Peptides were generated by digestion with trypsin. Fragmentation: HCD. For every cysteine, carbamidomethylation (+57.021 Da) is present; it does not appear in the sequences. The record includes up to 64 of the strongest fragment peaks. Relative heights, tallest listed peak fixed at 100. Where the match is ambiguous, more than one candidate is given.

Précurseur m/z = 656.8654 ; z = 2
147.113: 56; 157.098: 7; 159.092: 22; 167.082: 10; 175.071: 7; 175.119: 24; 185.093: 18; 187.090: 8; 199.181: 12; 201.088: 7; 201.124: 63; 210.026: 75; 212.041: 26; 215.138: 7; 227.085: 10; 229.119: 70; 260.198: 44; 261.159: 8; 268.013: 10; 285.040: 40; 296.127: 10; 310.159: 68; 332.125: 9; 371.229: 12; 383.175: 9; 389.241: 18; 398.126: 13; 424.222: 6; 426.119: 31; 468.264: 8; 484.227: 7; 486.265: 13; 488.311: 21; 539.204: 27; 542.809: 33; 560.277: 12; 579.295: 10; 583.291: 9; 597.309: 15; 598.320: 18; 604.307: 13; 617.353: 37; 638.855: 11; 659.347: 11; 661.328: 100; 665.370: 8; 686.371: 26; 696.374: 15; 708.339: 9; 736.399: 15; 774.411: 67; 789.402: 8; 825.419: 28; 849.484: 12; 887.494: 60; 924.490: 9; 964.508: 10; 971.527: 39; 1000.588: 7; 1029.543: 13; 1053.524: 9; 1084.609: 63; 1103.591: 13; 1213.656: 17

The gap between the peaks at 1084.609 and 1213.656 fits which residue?
Difference 129.047, in line with glutamate (E) (residue mass 129.043).

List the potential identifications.
* VELK(bio)EVEIK	0.90

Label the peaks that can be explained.
| m/z | ion |
|---|---|
| 229.12 | b2 |
| 201.12 | a2 |
| 1084.61 | y7 |
| 147.11 | y1 |
| 260.20 | y2 |
| 971.53 | y6 |
| 617.35 | y5 |
| 542.81 | y7^2 |
| 825.42 | b5 |
| 488.31 | y4 |
| 598.32 | y8-H2O^2 |
| 389.24 | y3 |
| 1213.66 | y8 |
| 597.31 | int ELK(bio) |
| 696.37 | b4 |
| 486.27 | y6^2 |
| 371.23 | y3-H2O |
| 579.30 | int ELK(bio)-H2O |
| 583.29 | int K(bio)EV |
| 924.49 | b6 |
| 1053.52 | b7 |

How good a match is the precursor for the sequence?
The theoretical m/z is 656.8627, which gives an error of +4.1 ppm.